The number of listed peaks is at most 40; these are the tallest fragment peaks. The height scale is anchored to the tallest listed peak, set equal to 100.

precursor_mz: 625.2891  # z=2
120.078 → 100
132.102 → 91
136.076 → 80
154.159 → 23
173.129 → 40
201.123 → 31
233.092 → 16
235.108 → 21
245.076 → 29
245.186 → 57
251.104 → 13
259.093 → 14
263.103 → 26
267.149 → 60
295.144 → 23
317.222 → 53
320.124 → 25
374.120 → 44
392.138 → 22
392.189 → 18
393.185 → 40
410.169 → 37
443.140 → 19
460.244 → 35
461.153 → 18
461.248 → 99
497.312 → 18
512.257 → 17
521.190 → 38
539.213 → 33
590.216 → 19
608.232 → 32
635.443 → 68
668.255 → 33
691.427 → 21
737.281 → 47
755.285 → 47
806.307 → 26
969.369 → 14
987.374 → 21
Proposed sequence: FFDEESYSLL 0.99
Modifications: none | Error: +6.9 ppm | Backbone bonds with an ion: 7 of 9 | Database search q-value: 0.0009 | Protein's organism: Homo sapiens | Precursor neutral mass: 1248.564 Da
Peak labels:
y1 132.102
Imm-Y 136.076
int. SL-CO 173.129
int. SL 201.123
int. SY-H2O 233.092
int. FD-CO 235.108
int. DE 245.076
y2 245.186
int. SY 251.104
int. EE 259.093
int. FD 263.103
a2 267.149
b2 295.144
int. DEE 374.120
b3 410.169
int. DEES 461.153
int. FDEE 521.190
b4 539.213
b5 668.255
b6-H2O 737.281
b6 755.285
b8-H2O 987.374

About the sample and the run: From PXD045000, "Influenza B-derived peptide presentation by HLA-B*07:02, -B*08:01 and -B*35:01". The analysed material came from Homo sapiens. The sample: strain: C1R.B*35:01; material: B-lymphoblastoid cells; genotype: transfected with HLA-B*35:01; treatment: uninfected; extract: HLA class I peptides immunopurified with W6/32 antibody; fraction: pool 4. The peptides went into the measurement without being digested by a protease. MS used: Q Exactive.